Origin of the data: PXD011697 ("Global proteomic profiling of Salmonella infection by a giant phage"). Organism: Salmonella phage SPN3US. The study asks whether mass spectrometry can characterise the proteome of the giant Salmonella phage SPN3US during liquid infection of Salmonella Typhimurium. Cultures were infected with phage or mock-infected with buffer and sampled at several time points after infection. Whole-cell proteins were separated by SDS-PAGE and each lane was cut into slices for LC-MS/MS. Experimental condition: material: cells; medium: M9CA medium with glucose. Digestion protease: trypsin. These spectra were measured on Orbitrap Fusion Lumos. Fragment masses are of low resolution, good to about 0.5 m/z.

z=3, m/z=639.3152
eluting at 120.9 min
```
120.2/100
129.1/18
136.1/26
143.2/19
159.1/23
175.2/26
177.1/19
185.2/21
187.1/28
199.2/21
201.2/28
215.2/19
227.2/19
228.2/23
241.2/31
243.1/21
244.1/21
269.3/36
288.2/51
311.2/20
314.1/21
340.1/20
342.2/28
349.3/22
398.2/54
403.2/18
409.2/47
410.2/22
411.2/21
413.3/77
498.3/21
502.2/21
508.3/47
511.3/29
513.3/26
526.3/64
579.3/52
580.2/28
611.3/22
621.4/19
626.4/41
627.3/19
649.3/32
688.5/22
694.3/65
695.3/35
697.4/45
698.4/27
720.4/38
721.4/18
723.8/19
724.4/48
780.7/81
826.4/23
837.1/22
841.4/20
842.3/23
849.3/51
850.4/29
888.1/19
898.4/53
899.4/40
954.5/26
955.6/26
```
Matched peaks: 175.2 -> y1 +R; 409.2 -> y3 +YA; 508.3 -> y4 +V; 579.3 -> y5 +A; 694.3 -> y6 +D; 841.4 -> y7 +F; 898.4 -> y8 +G; 780.7 -> y14²⁺; 340.1 -> b3-NH3; 228.2 -> b2 or y2-H2O; 120.2 -> F immonium; 136.1 -> Y immonium; 159.1 -> W immonium; 695.3 -> y6 isotope
First choice: LNEAWSFGLGFDAVYAR, confident
Mods: none
Theoretical neutral mass: 1914.9264 Da
Error: -1.4 ppm
Matched intensity: 30%
Backbone bonds with an ion: 8 of 16
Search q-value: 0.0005
Neutral mass: 1914.924 Da
Residues whose order the peaks leave open: L1-E3, A4-L9, Y15-A16